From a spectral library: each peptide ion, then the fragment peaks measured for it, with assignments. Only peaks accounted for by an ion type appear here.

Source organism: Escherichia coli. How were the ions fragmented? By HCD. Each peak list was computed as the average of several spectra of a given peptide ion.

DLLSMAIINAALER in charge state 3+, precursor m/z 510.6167
143.082 88 internal AA
158.093 86 y1-NH3
175.119 370 y1
186.088 81 internal NA
191.085 106 internal SM-CO
201.124 999 a2
219.081 143 internal SM
228.135 70 internal IN
229.118 327 b2
257.125 60 internal NAA
287.137 64 y2-NH3
290.117 191 internal SMA
304.162 72 y2
342.203 71 b3
411.224 68 b4-H2O
417.246 234 y3
429.239 62 b4
488.284 312 y4
559.322 285 y5
613.302 85 b6-H2O
631.315 113 b6
656.337 153 y6-NH3
673.363 687 y6
769.422 84 y7-NH3
786.447 371 y7
899.529 149 y8
970.567 124 y9
Probability correct: 99%

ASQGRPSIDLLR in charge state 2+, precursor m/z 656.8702
158.093 198 y1-NH3
159.077 58 b2
175.119 999 y1
216.098 77 internal SQ
271.177 137 y2-NH3
288.204 60 y2
401.288 882 y3
413.205 65 internal PSID
500.259 219 b5
516.319 59 y4
647.870 202 precursor-H2O++
813.485 683 y7
912.456 834 b9
1009.581 179 y9-NH3
1025.541 190 b10
1110.639 166 a11
1138.633 150 b11
Probability correct: 99%

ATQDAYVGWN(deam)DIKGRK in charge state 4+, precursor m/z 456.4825
129.102 387 y1-H2O
130.086 117 y1-NH3
136.076 999 imm Y
147.113 131 y1
159.092 187 imm W
216.113 192 internal GW-CO
244.108 172 internal GW
301.212 159 y5++
358.724 150 y6++
360.236 105 y3
416.179 125 b4
416.238 465 y7++
487.212 162 b5
509.277 191 y8++
537.788 759 y9++
587.325 198 y10++
650.276 138 b6
716.435 106 y6
831.467 369 y7
Probability correct: 99%